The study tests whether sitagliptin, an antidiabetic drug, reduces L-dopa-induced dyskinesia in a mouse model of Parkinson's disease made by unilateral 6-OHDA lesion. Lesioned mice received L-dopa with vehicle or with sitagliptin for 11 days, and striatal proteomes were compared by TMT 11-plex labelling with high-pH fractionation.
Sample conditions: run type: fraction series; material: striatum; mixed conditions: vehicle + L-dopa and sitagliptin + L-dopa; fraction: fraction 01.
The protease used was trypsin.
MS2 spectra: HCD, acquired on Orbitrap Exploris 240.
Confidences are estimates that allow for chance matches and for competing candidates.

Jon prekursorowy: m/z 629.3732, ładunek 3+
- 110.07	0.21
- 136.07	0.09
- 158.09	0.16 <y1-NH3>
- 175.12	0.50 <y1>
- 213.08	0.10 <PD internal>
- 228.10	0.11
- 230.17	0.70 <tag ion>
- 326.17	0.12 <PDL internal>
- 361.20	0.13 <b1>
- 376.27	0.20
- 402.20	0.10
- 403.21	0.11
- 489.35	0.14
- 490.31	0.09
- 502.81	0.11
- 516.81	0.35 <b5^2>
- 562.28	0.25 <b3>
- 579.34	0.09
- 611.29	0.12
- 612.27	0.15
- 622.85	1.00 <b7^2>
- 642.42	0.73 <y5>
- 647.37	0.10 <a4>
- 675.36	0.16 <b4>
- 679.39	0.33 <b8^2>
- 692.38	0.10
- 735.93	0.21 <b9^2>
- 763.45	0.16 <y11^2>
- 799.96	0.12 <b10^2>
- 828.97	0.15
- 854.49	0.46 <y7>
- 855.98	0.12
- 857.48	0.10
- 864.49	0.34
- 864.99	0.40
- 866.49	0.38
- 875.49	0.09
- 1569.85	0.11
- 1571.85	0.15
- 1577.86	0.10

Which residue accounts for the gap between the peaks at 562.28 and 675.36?
The distance between the peaks is 113.08, which fits the residue mass of leucine or isoleucine (L/I), 113.08.

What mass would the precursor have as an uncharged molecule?
1885.098 Da [(m/z − 1.00728) × 3].

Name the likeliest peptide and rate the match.
[TMT6plex]-MNSIK[TMT6plex]PDLIQLR
Estimated confidence: 99%
Runners-up: none